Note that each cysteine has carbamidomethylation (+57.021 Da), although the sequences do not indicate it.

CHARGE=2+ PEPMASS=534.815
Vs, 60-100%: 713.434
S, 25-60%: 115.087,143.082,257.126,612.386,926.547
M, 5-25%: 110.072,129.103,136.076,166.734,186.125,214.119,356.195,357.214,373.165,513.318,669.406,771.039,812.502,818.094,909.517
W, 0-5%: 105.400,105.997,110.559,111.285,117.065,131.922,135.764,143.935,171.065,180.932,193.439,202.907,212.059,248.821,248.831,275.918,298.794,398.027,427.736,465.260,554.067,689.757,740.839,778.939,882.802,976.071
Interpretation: [+43.0058]-VNVTVRPGLA
Conf.: 0.99
Not ruled out: none
Monoisotopic mass: 1067.6087 Da
Matched intensity: 70%
Backbone bonds with an ion: 6 of 9
Neutral mass: 1067.615 Da
Assignments:
713.434	y7
257.126	b2
926.547	y9
143.082	b1
612.386	y6
115.087	a1
812.502	y8
214.119	internal-NV
357.214	y4
186.125	internal-NV-CO
513.318	y5
356.195	b3
909.517	y9-NH3

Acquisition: The sample is from Homo sapiens. The sample: clinical group: histologically normal; time: adult; material: liver; extract: basic reversed-phase peptide fractionation; method: basic reversed-phase fractionation, LTQ Orbitrap Velos; fraction: 09. The fragments were produced by HCD.